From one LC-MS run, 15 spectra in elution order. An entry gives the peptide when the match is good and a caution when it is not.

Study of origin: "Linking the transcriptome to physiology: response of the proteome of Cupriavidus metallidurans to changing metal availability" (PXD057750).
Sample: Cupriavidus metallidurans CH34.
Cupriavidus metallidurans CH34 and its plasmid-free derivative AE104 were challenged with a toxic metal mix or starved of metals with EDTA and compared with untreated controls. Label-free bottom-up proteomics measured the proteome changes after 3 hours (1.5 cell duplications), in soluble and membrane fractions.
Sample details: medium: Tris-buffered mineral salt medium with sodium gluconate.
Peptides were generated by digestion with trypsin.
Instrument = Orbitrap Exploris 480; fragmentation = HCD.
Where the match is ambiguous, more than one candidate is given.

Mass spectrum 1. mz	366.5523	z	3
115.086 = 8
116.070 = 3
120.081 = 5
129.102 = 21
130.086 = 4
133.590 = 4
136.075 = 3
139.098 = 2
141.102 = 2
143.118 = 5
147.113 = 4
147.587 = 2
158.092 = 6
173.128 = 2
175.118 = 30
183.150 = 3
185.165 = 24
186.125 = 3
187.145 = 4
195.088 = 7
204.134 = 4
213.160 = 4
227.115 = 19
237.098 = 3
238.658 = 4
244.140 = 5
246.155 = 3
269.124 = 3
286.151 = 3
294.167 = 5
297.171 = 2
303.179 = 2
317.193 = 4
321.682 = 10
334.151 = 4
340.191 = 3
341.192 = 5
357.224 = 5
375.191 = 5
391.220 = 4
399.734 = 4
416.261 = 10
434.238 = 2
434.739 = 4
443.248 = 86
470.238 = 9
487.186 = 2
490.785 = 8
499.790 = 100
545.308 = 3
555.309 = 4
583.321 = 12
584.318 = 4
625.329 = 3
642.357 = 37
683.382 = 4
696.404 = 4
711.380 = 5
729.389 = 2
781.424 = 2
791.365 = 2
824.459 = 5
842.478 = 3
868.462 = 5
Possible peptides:
1) VLSRPEIQR, 99%
Modified residues: none
Explained intensity: 66%
Cleavages seen: 8 of 8
Protein match: Adenosylmethionine-8-amino-7-oxononanoate aminotransferase (bioA, Q1LS76)
Neutral mass: 1096.635 Da
Peptide ends: one end was not made by the enzyme
Residues whose order the peaks leave open: none
Annotation:
* 499.790 = y8++
* 443.248 = y7++
* 642.357 = y5
* 175.118 = y1
* 185.165 = a2
* 416.261 = y3
* 321.682 = y5++
* 470.238 = internal-SRPE
* 490.785 = y8-H2O++
* 158.092 = y1-NH3
* 357.224 = internal-LSR
* 341.192 = internal-SRP
* 868.462 = y7-NH3
* 244.140 = internal-SR
* 391.220 = y6-NH3++
* 434.739 = y7-NH3++
* 213.160 = b2
* 399.734 = y6++
* 286.151 = y2-NH3
* 545.308 = y4
* 625.329 = y5-NH3
* 781.424 = y6-NH3
* 303.179 = y2

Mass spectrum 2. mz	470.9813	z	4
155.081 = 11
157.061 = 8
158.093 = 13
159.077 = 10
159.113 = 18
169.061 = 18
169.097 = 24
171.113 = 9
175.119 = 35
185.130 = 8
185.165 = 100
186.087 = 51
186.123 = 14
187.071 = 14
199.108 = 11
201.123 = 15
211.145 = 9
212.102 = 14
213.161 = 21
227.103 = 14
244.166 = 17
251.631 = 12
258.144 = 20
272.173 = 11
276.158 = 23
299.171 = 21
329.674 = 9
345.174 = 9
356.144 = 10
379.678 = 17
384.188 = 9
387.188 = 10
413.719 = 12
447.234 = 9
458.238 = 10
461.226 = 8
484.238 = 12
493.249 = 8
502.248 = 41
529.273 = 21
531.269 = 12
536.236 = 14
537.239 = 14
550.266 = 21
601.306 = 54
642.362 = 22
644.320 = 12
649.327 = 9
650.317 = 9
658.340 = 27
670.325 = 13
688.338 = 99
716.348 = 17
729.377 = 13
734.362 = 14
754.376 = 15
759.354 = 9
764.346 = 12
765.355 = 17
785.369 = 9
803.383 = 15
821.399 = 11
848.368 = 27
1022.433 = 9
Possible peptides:
1) VLGQLHGGPSSC(cam)SAT(-h2o)GTNR, 35%
Neutral mass: 1879.896 Da
Annotation:
* 185.165 = a2
* 688.338 = y7
* 601.306 = y6
* 175.119 = y1
* 848.368 = y8
* 299.171 = internal-LGQ
* 213.161 = b2
* 212.102 = internal-GGP
* 670.325 = y7-H2O
* 158.093 = y1-NH3
* 1022.433 = y10
* 447.234 = y4

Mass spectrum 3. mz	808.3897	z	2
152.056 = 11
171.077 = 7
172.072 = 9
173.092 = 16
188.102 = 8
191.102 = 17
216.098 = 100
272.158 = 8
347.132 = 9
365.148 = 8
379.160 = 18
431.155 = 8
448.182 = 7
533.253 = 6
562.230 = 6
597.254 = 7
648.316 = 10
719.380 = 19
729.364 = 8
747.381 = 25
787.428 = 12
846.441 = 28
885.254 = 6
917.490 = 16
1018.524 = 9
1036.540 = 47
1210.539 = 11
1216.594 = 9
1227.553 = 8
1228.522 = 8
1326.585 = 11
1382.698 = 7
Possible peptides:
1) TNYSNPPTHGGTVVAT, 90%
Modified residues: none
Explained intensity: 53%
Cleavages seen: 4 of 15
Protein match: Aminotransferase (tyrB, Q1LPM2)
Neutral mass: 1614.765 Da
Peptide ends: one end was not made by the enzyme
Residues whose order the peaks leave open: T1-N2, S4-N5, P6-V14, A15-T16
Annotation:
* 216.098 = b2
* 1036.540 = y11
* 379.160 = b3
* 191.102 = y2
* 173.092 = y2-H2O
* 347.132 = internal-NYS-H2O
* 1018.524 = y11-H2O
* 188.102 = a2
* 272.158 = y3-H2O
* 365.148 = internal-NYS
* 448.182 = b4-H2O
* 562.230 = b5-H2O

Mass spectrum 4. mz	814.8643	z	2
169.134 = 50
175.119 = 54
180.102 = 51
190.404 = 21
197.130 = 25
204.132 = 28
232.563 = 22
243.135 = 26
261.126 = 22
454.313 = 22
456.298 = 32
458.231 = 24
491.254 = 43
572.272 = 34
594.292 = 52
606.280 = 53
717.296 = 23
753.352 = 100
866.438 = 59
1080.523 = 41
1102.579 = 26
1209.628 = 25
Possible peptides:
1) GESM(ox)QDVIFN(deam)GSTAR, 90%
Modified residues: oxidation on M4 and deamidation on N10
Explained intensity: 42%
Cleavages seen: 6 of 14
Protein match: Chromosome partition protein Smc (smc, Q1LNG7)
Neutral mass: 1627.714 Da
Residues whose order the peaks leave open: G1-Q5, D6-V7, G11-A14
Annotation:
* 753.352 = y7
* 866.438 = y8
* 175.119 = y1
* 606.280 = y6
* 491.254 = y5
* 1080.523 = y10

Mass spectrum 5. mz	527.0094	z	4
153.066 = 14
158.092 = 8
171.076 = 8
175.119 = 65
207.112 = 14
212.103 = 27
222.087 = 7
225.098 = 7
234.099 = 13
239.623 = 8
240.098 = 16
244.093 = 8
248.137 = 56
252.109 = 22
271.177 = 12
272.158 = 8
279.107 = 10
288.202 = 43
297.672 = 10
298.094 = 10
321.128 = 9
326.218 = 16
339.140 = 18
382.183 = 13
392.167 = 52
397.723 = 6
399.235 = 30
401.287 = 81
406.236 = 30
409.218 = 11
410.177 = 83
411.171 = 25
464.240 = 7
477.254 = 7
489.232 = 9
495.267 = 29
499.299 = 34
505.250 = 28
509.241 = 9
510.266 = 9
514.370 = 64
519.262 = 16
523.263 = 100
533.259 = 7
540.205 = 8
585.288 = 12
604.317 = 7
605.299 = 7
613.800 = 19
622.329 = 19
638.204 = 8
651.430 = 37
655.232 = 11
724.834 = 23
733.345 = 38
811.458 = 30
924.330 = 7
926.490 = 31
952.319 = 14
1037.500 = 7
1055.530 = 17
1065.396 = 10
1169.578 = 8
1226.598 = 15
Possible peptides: unidentified
Neutral mass: 2104.008 Da

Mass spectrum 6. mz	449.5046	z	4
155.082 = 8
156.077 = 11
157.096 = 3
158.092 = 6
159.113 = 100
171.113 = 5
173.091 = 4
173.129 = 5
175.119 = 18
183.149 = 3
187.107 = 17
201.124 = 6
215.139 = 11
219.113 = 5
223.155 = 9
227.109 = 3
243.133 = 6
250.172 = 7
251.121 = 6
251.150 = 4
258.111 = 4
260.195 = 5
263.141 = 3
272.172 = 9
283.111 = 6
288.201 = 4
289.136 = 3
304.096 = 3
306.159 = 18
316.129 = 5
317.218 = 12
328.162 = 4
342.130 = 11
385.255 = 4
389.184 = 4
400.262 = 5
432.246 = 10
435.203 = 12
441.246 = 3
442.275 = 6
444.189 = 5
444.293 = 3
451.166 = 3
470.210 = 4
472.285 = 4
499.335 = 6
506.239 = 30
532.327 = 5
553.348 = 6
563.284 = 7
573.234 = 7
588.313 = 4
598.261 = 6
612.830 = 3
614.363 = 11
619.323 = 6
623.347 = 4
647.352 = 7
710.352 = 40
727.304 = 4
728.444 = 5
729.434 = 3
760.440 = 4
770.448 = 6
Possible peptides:
1) LETVKPEDLGVDVKPR, 99%
Modified residues: none
Explained intensity: 17%
Cleavages seen: 9 of 15
Protein match: Electron transfer flavoprotein subunit beta (etfB, Q1LQF3)
Neutral mass: 1793.989 Da
Peptide ends: one end was not made by the enzyme
Residues whose order the peaks leave open: L1-E2, T3-K5, P6-D8, G10-V11
Annotation:
* 175.119 = y1
* 614.363 = y5
* 215.139 = a2
* 272.172 = y2
* 250.172 = y4++
* 158.092 = y1-NH3
* 499.335 = y4
* 442.275 = y8++
* 243.133 = b2
* 770.448 = y7
* 400.262 = y3
* 612.830 = y11++

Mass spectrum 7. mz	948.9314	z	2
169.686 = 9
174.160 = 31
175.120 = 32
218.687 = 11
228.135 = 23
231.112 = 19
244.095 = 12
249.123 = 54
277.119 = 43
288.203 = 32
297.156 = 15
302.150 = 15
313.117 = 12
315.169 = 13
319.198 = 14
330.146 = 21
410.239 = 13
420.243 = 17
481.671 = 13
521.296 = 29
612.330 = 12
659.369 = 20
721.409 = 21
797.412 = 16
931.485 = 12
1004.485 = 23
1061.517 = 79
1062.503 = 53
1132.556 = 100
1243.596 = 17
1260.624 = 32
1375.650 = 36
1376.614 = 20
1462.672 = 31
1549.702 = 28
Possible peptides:
1) EFASSN(deam)QAGSEEELEIR, 90%
Modified residues: deamidation on N6
Explained intensity: 60%
Cleavages seen: 11 of 16
Protein match: RNA polymerase sigma factor RpoD (rpoD1, Q1LK43)
Neutral mass: 1895.848 Da
Residues whose order the peaks leave open: E1-F2, S10-E12, E13-E15
Annotation:
* 1132.556 = y10
* 1061.517 = y9
* 249.123 = a2
* 277.119 = b2
* 1375.650 = y12
* 1260.624 = y11
* 288.203 = y2
* 175.120 = y1
* 1462.672 = y13
* 1549.702 = y14
* 1004.485 = y8
* 330.146 = b3-H2O
* 659.369 = y5
* 1243.596 = y11-NH3
* 244.095 = internal-N(deam)Q

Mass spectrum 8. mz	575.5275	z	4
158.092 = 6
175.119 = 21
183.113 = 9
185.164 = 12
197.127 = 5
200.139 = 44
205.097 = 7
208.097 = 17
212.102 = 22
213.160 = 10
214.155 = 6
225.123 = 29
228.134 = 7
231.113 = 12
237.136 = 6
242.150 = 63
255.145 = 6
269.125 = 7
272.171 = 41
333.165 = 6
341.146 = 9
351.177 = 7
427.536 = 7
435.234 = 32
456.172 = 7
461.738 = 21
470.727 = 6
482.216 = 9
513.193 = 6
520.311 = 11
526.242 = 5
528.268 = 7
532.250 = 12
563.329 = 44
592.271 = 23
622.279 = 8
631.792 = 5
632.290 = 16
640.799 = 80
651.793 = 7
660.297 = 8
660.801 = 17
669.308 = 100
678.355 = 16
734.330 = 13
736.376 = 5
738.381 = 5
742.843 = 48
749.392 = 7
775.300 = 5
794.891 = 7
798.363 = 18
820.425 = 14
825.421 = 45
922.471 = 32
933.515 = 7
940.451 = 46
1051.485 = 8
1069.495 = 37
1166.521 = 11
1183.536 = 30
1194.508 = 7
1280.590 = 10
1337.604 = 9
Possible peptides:
1) HVNMASAGN(deam)GTSTHLAGELFQR, 85%
Modified residues: deamidation on N9
Explained intensity: 12%
Cleavages seen: 9 of 21
Protein match: Extra-cytoplasmic solute receptor protein (bug, Q1LBP3)
Neutral mass: 2298.081 Da
Residues whose order the peaks leave open: H1-V2, A5-A7, G8-H14, G17-E18, L19-Q21
Annotation:
* 563.329 = y4
* 175.119 = y1
* 820.425 = y7
* 482.216 = b4
* 622.279 = b6-H2O
* 933.515 = y8
* 794.891 = y15++
* 749.392 = y6
* 351.177 = b3
* 333.165 = b3-H2O
* 237.136 = b2
* 158.092 = y1-NH3

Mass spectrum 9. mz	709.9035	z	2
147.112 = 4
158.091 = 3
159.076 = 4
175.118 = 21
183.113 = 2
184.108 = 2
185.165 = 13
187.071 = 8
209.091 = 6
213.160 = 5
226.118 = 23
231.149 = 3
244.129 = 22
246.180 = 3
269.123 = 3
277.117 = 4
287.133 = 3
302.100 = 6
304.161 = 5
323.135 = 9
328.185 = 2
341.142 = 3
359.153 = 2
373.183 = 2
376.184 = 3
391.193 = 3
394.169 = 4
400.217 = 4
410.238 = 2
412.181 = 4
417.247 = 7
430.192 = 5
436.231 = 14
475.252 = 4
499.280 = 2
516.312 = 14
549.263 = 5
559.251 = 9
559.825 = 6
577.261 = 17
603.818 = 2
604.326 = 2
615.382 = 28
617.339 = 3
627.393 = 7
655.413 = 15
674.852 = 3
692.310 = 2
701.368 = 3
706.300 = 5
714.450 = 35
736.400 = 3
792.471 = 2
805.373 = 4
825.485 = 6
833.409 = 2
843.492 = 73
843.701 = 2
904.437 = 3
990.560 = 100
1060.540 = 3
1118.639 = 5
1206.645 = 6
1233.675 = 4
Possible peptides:
1) IVGEDLHPLAQVK, 40%
Neutral mass: 1417.792 Da
Annotation:
* 655.413 = y6
* 185.165 = a2
* 1206.645 = y11
* 213.160 = b2
* 147.112 = y1
* 246.180 = y2
* 792.471 = y7
* 603.818 = y11++

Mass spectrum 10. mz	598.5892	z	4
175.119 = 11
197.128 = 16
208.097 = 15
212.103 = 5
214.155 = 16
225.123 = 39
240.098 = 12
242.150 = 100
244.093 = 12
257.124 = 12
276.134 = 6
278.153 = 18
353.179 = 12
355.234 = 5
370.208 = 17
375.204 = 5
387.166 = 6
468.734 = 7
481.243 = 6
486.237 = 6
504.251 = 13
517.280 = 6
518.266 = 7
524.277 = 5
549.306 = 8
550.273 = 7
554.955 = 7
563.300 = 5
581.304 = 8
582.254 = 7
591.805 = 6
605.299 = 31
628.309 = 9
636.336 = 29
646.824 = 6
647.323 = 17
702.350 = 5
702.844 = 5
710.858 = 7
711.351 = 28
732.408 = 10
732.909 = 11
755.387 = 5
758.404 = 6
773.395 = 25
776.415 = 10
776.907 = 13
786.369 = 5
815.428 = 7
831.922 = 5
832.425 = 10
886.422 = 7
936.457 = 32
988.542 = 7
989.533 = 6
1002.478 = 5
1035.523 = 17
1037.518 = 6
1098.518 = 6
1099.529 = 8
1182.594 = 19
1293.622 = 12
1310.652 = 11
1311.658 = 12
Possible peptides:
1) DQLK(cam)LPNLQVKEIPITSQNR, 20%
2) DQLKLPNLQVK(cam)EIPITSQNR, 15%
Same sequence; the site is what is uncertain.
Neutral mass: 2390.328 Da
Annotation (top candidate):
* 605.299 = y5
* 504.251 = y4
* 244.093 = b2
* 175.119 = y1
* 732.909 = b12++ isotope
* 732.408 = b12++
* 815.428 = y7
* 486.237 = y4-H2O
* 524.277 = b4-H2O

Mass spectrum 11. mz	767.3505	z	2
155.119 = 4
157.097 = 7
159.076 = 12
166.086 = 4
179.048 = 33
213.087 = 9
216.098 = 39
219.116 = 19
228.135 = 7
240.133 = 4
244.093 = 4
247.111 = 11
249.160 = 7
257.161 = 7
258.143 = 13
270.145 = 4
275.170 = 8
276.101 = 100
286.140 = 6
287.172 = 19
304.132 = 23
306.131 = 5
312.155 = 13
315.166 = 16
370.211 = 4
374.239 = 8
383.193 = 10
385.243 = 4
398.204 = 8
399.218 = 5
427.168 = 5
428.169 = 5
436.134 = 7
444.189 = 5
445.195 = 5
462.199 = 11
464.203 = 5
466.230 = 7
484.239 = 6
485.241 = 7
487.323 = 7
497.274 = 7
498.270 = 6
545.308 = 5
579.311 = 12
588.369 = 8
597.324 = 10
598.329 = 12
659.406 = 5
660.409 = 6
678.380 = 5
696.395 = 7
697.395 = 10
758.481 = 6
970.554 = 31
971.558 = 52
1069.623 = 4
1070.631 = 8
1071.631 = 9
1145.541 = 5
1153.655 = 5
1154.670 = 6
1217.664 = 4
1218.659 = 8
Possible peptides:
1) ILDGLQTDELC(cam)PC(cam), 70%
Neutral mass: 1532.686 Da
Annotation:
* 276.101 = y2
* 179.048 = y1
* 436.134 = y3
* 286.140 = internal-LDG
* 399.218 = b4

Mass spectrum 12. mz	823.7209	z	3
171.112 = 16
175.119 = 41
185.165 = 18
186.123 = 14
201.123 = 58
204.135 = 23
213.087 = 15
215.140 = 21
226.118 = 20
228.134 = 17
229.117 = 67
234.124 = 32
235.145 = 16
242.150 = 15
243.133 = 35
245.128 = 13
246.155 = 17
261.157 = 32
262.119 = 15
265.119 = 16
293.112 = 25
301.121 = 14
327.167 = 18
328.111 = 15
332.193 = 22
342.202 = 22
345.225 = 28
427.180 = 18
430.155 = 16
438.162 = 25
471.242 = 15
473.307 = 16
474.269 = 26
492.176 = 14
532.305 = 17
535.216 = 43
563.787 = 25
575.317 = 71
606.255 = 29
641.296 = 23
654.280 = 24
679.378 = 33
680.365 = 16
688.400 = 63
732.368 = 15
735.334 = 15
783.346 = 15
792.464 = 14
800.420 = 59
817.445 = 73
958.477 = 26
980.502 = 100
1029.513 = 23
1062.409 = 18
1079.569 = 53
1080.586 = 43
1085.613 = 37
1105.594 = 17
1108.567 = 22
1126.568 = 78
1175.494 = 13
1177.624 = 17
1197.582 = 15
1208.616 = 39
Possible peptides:
1) NFN(deam)DVQEGDQLEVYEITEVAR, 85%
2) N(deam)FNDVQEGDQLEVYEITEVAR, 5%
Same sequence; the site is what is uncertain.
Modified residues: deamidation on N3
Explained intensity: 37%
Cleavages seen: 12 of 20
Protein match: Translation initiation factor IF-2 (infB, Q1LLR6)
Neutral mass: 2468.141 Da
Residues whose order the peaks leave open: N1-F2, N3-D4, V5-L11
Annotation (top candidate):
* 980.502 = y8
* 817.445 = y7
* 575.317 = y5
* 688.400 = y6
* 800.420 = y7-NH3
* 1079.569 = y9
* 175.119 = y1
* 1208.616 = y10
* 234.124 = a2
* 345.225 = y3
* 474.269 = y4
* 342.202 = internal-LEV
* 246.155 = y2
* 430.155 = internal-QEGD
* 262.119 = b2
* 492.176 = b4

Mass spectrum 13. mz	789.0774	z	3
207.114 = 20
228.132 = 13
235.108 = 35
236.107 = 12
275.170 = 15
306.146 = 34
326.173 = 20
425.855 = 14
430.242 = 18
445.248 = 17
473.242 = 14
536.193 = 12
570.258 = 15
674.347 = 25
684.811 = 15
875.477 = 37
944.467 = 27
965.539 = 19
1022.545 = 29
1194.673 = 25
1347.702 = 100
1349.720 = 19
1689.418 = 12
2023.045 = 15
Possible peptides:
1) YAALASDNLVPLDFPYK(cam)PGTR, 40%
Neutral mass: 2364.210 Da
Annotation:
* 1347.702 = y11
* 875.477 = y7
* 235.108 = b2
* 306.146 = b3
* 1022.545 = y8
* 207.114 = a2
* 326.173 = internal-PLD
* 430.242 = y4
* 473.242 = internal-PLDF

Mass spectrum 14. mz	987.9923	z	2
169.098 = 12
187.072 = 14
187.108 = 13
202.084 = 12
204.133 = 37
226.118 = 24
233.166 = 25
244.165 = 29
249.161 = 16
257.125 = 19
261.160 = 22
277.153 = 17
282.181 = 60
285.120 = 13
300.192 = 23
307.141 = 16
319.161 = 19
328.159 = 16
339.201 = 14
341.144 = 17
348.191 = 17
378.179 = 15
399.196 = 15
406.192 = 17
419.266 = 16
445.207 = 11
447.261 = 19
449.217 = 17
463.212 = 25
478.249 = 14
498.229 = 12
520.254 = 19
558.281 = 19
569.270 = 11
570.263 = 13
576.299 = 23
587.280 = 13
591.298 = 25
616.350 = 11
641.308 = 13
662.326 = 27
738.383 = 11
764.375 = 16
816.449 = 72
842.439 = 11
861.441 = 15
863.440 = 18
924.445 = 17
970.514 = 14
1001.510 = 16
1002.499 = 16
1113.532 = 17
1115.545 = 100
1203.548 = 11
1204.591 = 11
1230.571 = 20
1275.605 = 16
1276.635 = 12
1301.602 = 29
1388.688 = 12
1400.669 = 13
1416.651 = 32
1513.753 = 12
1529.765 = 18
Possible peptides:
1) SNTAAAALAAMGGEAALAGMPK as its M+1 isotope, 90%
Modified residues: none
Explained intensity: 11%
Cleavages seen: 7 of 21
Protein match: Protein translocase subunit SecA (secA, Q1LIN6)
Neutral mass: 1973.970 Da (M+1 peak)
Residues whose order the peaks leave open: S1-N2, T3-A5, L8-A10, G12-A16, L17-M20, P21-K22
Annotation:
* 244.165 = y2
* 1001.510 = y11
* 285.120 = b3-H2O
* 587.280 = b7
* 202.084 = b2
* 498.229 = b6-H2O
* 569.270 = b7-H2O
* 842.439 = b10
* 616.350 = y6
* 445.207 = b5

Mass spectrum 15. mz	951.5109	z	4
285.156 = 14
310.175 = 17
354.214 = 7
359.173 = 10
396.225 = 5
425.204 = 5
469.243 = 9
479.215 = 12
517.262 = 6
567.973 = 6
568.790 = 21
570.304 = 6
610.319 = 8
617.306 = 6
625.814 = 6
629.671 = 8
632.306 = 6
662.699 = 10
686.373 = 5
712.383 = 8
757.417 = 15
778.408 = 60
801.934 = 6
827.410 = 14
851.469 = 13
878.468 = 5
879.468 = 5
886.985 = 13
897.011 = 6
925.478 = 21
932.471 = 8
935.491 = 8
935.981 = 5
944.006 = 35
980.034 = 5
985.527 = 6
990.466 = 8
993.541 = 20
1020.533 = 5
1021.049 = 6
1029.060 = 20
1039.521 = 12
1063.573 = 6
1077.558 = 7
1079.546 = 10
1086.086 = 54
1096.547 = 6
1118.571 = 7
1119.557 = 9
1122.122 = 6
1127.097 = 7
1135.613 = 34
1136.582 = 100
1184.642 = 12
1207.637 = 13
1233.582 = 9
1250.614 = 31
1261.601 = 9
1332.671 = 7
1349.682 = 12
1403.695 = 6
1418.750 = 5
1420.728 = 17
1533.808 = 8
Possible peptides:
1) LSYDPIKDFKPIANVANVANVIAVNPNFPAK(cam)DYK, 90%
Modified residues: carbamidomethylation on K31
Explained intensity: 88%
Cleavages seen: 22 of 33
Protein match: Extra-cytoplasmic Solute Receptor protein (bug, Q1LR19)
Neutral mass: 3802.014 Da
Residues whose order the peaks leave open: L1-D4, P5-D8, P11-N14, P29-A30, Y33-K34
Annotation:
* 1136.582 = y9
* 778.408 = y6
* 1086.086 = b20++
* 944.006 = b17++
* 1135.613 = b21++
* 1250.614 = y10
* 568.790 = y9++
* 925.478 = y7
* 1029.060 = b19++
* 993.541 = b18++
* 310.175 = y2
* 1420.728 = y12
* 757.417 = b21+++
* 285.156 = internal-ANV
* 886.985 = b16++
* 851.469 = b15++
* 1207.637 = b10
* 1039.521 = y8
* 1349.682 = y11
* 1184.642 = y22-H2O++
* 479.215 = b4
* 1079.546 = b9
* 662.699 = b18+++
* 359.173 = internal-PNF
* 1233.582 = y10-NH3
* 1119.557 = y9-NH3
* 469.243 = internal-PAK(cam)D
* 935.491 = b17-NH3++
* 1533.808 = y13
* 629.671 = b17+++
* 712.383 = internal-PNFPAK(cam)
* 932.471 = b8
* 610.319 = y4
* 1077.558 = b20-NH3++
* 354.214 = internal-PAK(cam)
* 1127.097 = b21-NH3++
* 1118.571 = y9-H2O
* 1332.671 = y11-NH3
* 801.934 = b14++
* 1403.695 = y12-NH3
* 625.814 = y10++
* 567.973 = b15+++
* 632.306 = internal-PAK(cam)DY
* 617.306 = y10-NH3++
* 425.204 = y3
* 686.373 = b19+++
* 396.225 = internal-PIAN
* 1020.533 = b19-NH3++
* 878.468 = b16-NH3++